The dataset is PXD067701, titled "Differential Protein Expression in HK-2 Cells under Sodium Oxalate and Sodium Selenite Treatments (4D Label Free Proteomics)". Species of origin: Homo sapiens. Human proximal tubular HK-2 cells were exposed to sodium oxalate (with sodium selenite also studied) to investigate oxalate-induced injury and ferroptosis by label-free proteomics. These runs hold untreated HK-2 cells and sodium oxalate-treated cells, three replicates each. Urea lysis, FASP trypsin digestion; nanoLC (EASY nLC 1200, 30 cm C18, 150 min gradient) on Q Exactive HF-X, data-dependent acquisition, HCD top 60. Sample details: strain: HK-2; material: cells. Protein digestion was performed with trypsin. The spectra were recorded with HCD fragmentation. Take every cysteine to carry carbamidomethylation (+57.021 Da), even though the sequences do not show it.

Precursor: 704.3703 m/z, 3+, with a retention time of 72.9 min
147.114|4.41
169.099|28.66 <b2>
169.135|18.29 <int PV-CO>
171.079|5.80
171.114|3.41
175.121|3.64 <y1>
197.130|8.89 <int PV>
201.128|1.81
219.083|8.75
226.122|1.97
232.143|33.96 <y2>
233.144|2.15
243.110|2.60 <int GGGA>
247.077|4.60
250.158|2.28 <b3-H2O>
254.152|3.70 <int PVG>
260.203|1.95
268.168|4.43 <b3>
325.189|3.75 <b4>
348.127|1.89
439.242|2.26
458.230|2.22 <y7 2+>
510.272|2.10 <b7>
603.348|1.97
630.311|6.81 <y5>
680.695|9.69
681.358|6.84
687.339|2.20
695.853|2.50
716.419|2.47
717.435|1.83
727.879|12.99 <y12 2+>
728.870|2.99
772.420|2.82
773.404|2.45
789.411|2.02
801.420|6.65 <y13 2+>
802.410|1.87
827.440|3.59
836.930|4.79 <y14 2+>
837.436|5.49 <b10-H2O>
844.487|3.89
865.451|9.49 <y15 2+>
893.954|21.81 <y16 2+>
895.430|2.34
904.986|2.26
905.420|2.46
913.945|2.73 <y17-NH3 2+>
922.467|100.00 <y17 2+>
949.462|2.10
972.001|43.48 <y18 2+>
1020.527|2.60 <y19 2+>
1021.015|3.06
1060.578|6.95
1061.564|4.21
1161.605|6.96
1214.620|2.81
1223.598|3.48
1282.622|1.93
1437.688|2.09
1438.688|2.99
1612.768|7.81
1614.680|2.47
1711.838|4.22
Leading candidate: APVGGGAFPTIVEREPWDGR
How sure: almost certain
Could also be: none in contention
PTMs: none; Intensity explained: 70%; Bonds covered: 12 of 19; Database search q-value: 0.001; Protein match: Protein disulfide-isomerase A6 (PDIA6, Q15084); Cleavage: one end was not made by the enzyme; Residues whose order the peaks leave open: P9-E13, R14-E15, P16-D18